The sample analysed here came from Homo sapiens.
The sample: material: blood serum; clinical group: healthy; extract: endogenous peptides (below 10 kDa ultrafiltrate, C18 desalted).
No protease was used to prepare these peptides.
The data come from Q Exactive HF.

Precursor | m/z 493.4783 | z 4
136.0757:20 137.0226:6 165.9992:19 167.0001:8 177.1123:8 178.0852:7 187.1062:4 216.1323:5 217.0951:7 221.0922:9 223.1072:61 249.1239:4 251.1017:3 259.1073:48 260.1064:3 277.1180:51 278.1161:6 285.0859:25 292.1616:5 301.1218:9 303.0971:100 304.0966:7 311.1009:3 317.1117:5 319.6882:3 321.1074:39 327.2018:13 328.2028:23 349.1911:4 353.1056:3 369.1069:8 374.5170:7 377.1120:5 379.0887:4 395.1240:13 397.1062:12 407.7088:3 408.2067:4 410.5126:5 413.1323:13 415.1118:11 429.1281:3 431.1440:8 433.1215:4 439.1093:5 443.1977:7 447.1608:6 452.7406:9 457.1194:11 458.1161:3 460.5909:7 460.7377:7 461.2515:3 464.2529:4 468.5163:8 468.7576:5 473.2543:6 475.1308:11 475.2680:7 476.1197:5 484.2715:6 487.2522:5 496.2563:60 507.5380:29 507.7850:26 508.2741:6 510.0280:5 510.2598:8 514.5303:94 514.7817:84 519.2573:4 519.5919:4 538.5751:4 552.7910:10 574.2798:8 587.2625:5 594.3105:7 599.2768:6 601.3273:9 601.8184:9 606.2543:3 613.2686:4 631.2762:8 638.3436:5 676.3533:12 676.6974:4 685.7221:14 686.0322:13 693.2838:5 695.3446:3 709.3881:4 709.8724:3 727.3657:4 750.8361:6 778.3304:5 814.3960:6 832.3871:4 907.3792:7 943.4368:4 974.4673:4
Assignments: 136.08 [immonium Y]; 221.09 [y2]; 223.11 [a2]; 251.10 [b2]; 349.19 [y3]; 407.71 [y7^2+]; 574.28 [y15^3+]; 587.26 [y10-18^2+]; 599.28 [y5]; 631.28 [y11-17^2+]; 693.28 [b6]; 727.37 [y6]; 814.40 [y7]; 943.44 [y8]
Sequence: SYNRGDSTFESKSYKMA
Match probability: 90%
Also possible: none found
Formula: C84H127N23O30S; Monoisotopic mass: 1969.8840 Da; Error: +0.1 ppm; Cleavages seen: 8 of 16; Protein match: Fibrinogen alpha chain (FGA, P02671); Taxon: Homo sapiens